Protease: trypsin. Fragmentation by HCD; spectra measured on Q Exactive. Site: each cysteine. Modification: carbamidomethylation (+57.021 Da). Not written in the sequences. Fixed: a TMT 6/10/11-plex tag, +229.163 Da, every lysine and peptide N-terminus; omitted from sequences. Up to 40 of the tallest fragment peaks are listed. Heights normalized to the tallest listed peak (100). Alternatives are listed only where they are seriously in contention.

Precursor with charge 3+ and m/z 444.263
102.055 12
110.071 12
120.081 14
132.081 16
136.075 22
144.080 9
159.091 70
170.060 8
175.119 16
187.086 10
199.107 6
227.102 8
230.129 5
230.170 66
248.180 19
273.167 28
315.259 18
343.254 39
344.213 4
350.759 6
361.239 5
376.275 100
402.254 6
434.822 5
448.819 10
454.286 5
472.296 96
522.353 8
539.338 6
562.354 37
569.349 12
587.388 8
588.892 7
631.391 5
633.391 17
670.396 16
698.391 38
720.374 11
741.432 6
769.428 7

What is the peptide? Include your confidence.
LEPEAWK
Probability correct: 99%

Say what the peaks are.
imm. E	102.06
imm. W	159.09
internal EP-CO	199.11
internal EP	227.10
cleaved tag	230.17
y2-NH3++	273.17
a1	315.26
b1	343.25
y1	376.28
b2-H2O	454.29
b2	472.30
y2	562.35
b3	569.35
y3	633.39
a4	670.40
b4	698.39
a5	741.43
b5	769.43